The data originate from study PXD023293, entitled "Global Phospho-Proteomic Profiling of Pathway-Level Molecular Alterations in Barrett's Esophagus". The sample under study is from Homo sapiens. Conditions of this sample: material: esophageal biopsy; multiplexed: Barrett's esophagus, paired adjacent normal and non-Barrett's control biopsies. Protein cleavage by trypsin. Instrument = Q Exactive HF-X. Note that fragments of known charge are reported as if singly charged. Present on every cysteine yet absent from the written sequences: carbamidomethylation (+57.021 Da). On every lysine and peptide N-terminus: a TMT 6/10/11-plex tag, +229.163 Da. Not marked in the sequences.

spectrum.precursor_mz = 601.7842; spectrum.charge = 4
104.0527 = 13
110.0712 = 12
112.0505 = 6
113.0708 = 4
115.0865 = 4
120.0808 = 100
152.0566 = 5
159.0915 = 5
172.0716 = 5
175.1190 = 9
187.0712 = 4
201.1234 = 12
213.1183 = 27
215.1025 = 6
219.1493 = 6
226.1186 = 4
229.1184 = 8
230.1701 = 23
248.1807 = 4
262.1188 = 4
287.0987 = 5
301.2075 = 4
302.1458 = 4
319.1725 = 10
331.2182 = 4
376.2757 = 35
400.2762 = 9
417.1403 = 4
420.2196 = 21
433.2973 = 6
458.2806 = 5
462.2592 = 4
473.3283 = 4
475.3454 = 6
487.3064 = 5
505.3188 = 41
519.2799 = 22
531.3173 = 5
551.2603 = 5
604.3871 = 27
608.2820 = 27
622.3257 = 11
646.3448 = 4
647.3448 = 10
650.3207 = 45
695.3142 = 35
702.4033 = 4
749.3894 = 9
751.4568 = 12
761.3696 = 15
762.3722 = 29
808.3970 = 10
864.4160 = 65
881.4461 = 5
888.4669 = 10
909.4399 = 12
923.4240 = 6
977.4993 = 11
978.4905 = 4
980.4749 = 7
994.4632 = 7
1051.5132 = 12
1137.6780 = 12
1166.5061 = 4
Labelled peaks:
175.1190  y1 +R
319.1725  y3 +GS
420.2196  y4 +T
551.2603  y5 +M
608.2820  y6 +G
695.3142  y7 +S
808.3970  y8 +L
923.4240  y9 +D
994.4632  y10 +A
1166.5061  y12 +GD
331.2182  b1 +T
462.2592  b2 +M
519.2799  b3 +G
650.3207  b4 +M
749.3894  b5 +V
864.4160  b6 +D
977.4993  b7 +I
302.1458  y3-17
622.3257  a4
172.0716  internal-NG
187.0712  internal-DA
201.1234  internal-LS
215.1025  internal-VD
229.1184  internal-DI
262.1188  internal-FN
287.0987  internal-NGD
104.0527  M immonium
120.0808  F immonium
230.1701  cleaved tag
Peptide candidates:
* TMGMVDIFNGDADLSGMTGSR, 0.99
Modifications: only the fixed ones; Formula: C96[13C]4H163N26[15N]O35S3; Calculated monoisotopic mass: 2403.1072 Da; Precursor mass error: +0.2 ppm; Bonds covered: 17 of 20; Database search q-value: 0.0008; Organism: Homo sapiens; Measured neutral mass: 2403.108 Da; Residues the ladder does not order: F8-N9, G10-D11, G19-S20